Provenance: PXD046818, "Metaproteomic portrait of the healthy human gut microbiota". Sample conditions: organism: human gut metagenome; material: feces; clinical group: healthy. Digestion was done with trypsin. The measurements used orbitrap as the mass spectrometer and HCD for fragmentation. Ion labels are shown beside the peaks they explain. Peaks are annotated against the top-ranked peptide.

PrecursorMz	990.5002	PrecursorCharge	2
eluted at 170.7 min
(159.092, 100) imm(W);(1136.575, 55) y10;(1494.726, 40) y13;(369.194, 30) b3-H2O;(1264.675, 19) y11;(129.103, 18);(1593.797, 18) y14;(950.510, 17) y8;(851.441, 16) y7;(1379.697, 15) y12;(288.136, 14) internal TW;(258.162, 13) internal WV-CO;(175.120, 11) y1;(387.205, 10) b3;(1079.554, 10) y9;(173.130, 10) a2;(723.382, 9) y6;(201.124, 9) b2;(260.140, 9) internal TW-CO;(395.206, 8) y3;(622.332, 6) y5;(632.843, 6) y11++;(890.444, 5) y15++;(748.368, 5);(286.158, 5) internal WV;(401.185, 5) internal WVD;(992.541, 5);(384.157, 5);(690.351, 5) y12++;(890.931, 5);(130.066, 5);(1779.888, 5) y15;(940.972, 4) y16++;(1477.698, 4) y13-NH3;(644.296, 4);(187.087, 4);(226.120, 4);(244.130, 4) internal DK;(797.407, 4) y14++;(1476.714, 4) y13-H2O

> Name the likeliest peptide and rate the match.
* VTWVDDKGEVQTNLGYR 99%

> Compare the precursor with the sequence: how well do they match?
Theoretical m/z = 990.4947, thus error = +5.5 ppm.